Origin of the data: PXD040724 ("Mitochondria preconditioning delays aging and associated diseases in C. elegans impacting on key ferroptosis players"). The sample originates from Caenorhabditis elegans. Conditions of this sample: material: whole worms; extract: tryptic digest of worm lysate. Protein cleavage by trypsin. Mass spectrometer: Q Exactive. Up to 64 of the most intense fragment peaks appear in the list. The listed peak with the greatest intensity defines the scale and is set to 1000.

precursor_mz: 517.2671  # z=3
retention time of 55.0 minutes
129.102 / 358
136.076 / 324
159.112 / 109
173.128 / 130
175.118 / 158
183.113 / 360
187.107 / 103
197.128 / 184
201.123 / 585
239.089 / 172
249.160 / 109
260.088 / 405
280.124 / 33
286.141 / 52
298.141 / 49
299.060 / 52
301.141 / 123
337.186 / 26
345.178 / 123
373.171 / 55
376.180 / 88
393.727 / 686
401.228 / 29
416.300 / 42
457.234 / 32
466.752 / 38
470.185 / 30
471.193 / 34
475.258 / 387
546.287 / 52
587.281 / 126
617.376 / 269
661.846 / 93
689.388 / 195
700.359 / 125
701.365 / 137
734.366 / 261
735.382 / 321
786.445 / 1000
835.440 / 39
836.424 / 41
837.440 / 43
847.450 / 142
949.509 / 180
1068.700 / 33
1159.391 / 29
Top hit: EVSGDIYPSGELKR
P(correct): 0.90
Lower-ranked matches: nothing close
Mods: none
Backbone bonds with an ion: 6 of 13
Source protein: Glucose-6-phosphate 1-dehydrogenase (gspd-1, Q27464)
Organism: Caenorhabditis elegans
Neutral mass: 1548.779 Da
Order taken from the database: E1-G4, D5-I6, S9-E11, L12-K13
Peak identities: 175.118 (y1); 416.300 (y3); 689.388 (y6); 786.445 (y7); 393.727 (y7++); 949.509 (y8); 475.258 (y8++); 373.171 (b4); 298.141 (b3-H2O); 470.185 (b5-H2O); 201.123 (a2); 345.178 (a4); 159.112 (internal-VS-CO); 187.107 (internal-VS); 260.088 (internal-SGD); 286.141 (internal-GDI); 136.076 (imm(Y))